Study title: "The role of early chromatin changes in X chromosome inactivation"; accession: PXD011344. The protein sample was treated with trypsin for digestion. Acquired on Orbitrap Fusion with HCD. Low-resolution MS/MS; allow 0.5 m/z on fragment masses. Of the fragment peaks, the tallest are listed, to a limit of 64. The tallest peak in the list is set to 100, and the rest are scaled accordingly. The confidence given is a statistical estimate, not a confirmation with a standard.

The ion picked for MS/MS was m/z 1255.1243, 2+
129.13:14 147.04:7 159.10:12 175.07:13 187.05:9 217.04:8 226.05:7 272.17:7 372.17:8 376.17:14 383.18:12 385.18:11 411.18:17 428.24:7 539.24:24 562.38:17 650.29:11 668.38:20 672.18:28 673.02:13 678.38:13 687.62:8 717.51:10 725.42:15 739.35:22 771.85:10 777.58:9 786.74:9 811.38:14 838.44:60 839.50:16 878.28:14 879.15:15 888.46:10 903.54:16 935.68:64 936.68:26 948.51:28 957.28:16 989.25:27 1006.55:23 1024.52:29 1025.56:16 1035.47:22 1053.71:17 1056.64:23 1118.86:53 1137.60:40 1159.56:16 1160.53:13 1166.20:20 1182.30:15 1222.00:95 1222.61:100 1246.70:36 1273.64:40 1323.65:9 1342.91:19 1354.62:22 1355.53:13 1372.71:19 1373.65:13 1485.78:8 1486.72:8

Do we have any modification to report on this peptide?
No reportable modification.

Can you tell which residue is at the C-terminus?
Lysine [K].

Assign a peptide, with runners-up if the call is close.
ASDHKEAVSVLVNCPAYYSVSAAK
Probability correct: 99%

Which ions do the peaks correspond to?
- 147.04: y1
- 376.17: y4
- 562.38: y6
- 725.42: y7
- 888.46: y8
- 1056.64: y10
- 1159.56: y11
- 1273.64: y12
- 1372.71: y13
- 1485.78: y14
- 1118.86: y21^2
- 159.10: b2
- 411.18: b4
- 539.24: b5
- 668.38: b6
- 739.35: b7
- 838.44: b8
- 1024.52: b10
- 1137.60: b11
- 811.38: b16^2
- 1182.30: b23^2
- 129.13: y1-H2O
- 272.17: y3-NH3
- 650.29: b6-H2O
- 1006.55: b10-H2O
- 383.18: a4
- 839.50: b8 isotope
- 1025.56: b10 isotope
- 1160.53: y11 isotope
- 1373.65: y13 isotope
- 1486.72: y14 isotope

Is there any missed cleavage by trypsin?
Yes, 1; the enzyme did not cut after K5.

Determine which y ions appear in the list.
y1, y4, y6, y7, y8, y10, y11, y12, y13, y14 and y21.

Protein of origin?
Protein Shroom3 (Shroom3, Q9QXN0), residues 1723 to 1746.